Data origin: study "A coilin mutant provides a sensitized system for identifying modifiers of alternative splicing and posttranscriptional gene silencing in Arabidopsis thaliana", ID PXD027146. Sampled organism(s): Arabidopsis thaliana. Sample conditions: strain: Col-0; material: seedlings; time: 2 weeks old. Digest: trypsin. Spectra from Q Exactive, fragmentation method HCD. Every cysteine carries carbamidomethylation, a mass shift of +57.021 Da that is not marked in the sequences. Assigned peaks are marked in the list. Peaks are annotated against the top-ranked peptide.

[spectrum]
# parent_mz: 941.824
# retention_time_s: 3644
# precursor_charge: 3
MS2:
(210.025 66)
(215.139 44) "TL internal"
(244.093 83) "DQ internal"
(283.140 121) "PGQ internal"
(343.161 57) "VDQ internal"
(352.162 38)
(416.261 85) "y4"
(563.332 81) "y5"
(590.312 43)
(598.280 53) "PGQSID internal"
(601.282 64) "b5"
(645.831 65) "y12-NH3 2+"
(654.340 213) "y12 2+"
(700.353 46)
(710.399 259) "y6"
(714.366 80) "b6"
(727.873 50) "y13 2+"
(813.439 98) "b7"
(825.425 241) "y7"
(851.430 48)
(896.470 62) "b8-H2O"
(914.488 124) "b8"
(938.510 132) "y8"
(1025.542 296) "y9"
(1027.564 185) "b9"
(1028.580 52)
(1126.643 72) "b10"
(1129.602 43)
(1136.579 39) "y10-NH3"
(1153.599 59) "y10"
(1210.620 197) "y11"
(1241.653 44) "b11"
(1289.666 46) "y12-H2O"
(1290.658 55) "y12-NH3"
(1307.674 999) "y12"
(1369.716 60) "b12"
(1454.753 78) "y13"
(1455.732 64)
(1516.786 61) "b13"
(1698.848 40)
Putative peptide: IKDEDIVTLVDQFPGQSIDFFGALR
How sure: firm, 99%
PTMs: none; Chemical formula: C129H199N31O40; Calculated monoisotopic mass: 2822.4491 Da; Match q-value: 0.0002; Stretches of unproven order: I1-D5, G22-R25